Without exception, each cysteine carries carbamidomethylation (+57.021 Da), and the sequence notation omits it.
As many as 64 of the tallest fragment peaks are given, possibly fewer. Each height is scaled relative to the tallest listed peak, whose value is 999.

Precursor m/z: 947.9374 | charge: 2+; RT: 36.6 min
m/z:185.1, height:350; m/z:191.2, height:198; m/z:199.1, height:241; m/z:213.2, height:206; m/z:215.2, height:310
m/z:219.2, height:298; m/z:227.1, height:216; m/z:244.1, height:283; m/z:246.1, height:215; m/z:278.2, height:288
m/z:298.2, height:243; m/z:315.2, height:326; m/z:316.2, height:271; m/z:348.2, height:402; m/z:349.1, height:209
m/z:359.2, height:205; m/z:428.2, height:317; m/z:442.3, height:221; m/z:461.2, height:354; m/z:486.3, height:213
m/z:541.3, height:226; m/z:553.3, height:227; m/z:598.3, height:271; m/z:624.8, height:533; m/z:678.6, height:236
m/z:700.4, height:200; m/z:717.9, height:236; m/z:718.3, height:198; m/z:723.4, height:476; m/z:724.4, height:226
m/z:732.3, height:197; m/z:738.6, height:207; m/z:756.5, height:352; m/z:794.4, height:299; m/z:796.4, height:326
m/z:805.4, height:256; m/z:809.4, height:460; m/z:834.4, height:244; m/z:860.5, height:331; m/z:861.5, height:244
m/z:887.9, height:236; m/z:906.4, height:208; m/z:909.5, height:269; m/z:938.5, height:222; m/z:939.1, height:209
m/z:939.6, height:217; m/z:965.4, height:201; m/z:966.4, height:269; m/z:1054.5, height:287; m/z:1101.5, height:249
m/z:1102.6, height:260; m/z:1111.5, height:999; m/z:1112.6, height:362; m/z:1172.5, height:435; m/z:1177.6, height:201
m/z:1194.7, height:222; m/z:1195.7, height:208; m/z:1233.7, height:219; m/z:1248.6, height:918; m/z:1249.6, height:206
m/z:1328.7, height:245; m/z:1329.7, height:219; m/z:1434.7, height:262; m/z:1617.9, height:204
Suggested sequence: AFEIWHGMEAPYNAMK
Confidence in the match: 99%
Close rivals: n/a
PTMs: none | Chemical formula: C87H123N21O23S2 | Calculated mass: 1893.8542 Da | Species: Nitrosopumilus maritimus | Precursor neutral mass: 1893.860 Da
Fragment annotation: 278.2 y(2); 723.4 y(6); 794.4 y(7); 1054.5 y(9); 1111.5 y(10); 1248.6 y(11); 624.8 y(11)(2+); 1434.7 y(12); 717.9 y(12)(2+); 219.2 b(2); 348.2 b(3); 461.2 b(4); 1101.5 b(9); 1172.5 b(10); 1617.9 b(14); 809.4 b(14)(2+); 906.4 y(8)-17; 191.2 a(2); 756.5 a(6); 939.1 p-18(2+); 724.4 y(6) isotope; 1112.6 y(10) isotope; 1249.6 y(11) isotope

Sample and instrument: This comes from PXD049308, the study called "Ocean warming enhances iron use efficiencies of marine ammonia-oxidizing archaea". The origin of the sample is Nitrosopumilus maritimus SCM1. Experimental condition: strain: SCM1; material: whole cells; medium: trace metal clean medium with 1 mM ammonia. The proteins were cleaved with trypsin. The experiment used Orbitrap Fusion as its mass spectrometer. Fragment tolerance: 0.5 m/z.